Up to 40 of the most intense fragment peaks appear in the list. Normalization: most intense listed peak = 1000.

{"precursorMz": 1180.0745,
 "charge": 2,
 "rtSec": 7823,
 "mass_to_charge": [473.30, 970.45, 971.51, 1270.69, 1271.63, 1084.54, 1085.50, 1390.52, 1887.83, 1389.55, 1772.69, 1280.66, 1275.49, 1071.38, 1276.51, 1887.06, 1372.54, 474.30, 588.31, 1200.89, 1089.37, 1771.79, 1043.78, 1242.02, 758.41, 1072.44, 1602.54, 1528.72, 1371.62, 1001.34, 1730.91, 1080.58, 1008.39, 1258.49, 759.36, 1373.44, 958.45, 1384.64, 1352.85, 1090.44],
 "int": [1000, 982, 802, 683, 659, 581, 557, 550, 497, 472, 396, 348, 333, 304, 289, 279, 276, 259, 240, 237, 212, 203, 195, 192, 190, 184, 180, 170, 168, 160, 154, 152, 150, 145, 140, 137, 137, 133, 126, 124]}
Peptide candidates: {"C[Carbamidomethyl]IAVGESDGSIWNPDGIDPK[TMT6plex]": "fairly high"}
PTMs: carbamidomethylation on C1 and a TMT 6/10/11-plex tag on K20 | Elemental formula: C99[13C]4H160N25[15N]O35S | Matched intensity: 61% | Backbone bonds with an ion: 8 of 19 | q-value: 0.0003 | Observed mass: 2358.134 Da
What each peak is:
  473.30 y2
  474.30 y2 isotope
  588.31 y3
  758.41 y5
  958.45 y16^2+ or b10-18
  970.45 y7
  1008.39 y17^2+
  1043.78 y18^2+
  1071.38 b11-18
  1072.44 b11-18 isotope
  1084.54 y8
  1089.37 b11
  1090.44 b11 isotope
  1258.49 b12-17
  1270.69 y9
  1271.63 y9 isotope
  1275.49 b12
  1276.51 b12 isotope
  1371.62 b13-18
  1372.54 b13-17
  1373.44 b13-17 isotope
  1389.55 b13
  1771.79 b17

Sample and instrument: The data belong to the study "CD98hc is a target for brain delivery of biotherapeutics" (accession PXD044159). The sample was taken from Homo sapiens. Enzyme: trypsin. Fragment spectra were generated by CID and measured on Orbitrap Fusion. Fragment m/z values are accurate only to about 0.5.